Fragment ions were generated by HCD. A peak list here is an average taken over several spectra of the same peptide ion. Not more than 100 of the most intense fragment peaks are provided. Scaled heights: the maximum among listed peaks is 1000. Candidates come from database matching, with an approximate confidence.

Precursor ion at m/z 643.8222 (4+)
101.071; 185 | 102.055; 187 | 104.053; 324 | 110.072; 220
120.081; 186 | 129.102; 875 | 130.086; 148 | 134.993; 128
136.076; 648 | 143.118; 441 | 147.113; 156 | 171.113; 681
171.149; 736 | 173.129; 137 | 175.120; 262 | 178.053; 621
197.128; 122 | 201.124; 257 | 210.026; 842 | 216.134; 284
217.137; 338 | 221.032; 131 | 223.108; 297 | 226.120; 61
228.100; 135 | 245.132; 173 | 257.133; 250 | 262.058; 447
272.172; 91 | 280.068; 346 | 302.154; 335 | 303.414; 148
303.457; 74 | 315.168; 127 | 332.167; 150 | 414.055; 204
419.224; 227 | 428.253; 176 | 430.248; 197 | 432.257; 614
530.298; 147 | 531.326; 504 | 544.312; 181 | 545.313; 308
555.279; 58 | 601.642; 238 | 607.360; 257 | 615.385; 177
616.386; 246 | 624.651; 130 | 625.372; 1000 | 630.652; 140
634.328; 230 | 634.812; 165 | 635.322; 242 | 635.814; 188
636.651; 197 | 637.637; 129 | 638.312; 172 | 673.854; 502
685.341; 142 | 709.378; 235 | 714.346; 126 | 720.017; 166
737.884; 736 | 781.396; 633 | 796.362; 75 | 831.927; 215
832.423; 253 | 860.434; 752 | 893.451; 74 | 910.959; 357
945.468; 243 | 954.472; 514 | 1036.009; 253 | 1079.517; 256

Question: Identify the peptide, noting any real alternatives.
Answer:
- VAMLSYSTGTSGAGSDVEKVREATR - near certain, 99%

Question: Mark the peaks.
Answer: 102.055: imm E, 104.053: imm M, 136.076: imm Y, 143.118: a2, 171.113: b2, 175.120: y1, 302.154: b3, 332.167: int MLS, 544.312: y9 2+, 636.651: y19 3+, 673.854: y12 2+, 709.378: y13 2+, 720.017: y21 3+, 737.884: y14 2+, 781.396: y15 2+, 831.927: y16 2+, 832.423: y16 2+ 13C, 860.434: y17 2+, 910.959: y18 2+, 945.468: y19-H2O 2+, 954.472: y19 2+, 1036.009: y20 2+, 1079.517: y21 2+

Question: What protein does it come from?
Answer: Phosphate acetyltransferase (pta, P0A9M8), residues 586 to 610.